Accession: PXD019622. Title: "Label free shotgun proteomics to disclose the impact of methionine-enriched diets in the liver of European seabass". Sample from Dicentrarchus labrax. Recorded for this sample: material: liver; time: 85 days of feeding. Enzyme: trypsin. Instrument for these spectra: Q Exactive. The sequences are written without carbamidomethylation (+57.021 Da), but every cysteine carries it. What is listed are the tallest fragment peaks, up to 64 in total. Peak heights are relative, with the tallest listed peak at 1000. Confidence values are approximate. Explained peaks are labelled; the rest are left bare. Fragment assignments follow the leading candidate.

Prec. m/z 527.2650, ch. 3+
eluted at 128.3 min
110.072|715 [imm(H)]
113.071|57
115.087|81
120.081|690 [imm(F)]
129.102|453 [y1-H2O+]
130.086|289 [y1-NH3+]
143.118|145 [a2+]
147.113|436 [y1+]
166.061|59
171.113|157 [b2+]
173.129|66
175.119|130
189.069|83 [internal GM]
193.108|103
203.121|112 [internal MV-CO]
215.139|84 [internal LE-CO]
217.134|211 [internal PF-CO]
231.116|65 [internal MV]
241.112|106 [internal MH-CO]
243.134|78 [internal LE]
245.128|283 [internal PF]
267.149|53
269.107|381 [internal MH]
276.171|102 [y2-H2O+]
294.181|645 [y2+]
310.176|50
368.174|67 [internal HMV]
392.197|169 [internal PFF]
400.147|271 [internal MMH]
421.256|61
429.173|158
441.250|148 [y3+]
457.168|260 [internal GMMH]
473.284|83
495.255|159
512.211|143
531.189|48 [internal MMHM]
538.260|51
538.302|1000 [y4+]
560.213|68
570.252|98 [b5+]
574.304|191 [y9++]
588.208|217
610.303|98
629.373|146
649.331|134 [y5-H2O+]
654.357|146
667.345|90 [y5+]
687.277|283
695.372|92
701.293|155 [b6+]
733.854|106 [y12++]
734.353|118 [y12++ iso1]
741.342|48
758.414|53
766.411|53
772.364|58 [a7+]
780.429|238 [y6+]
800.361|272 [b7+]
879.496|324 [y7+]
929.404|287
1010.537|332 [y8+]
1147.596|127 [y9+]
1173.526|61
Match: LGMMHMVLEPFFK (very strong)
Elemental formula: C74H114N16O16S3
Error: -1.8 ppm
Share of listed intensity explained: 77%
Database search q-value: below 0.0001
Taxon: Dicentrarchus labrax
Precursor neutral mass: 1578.773 Da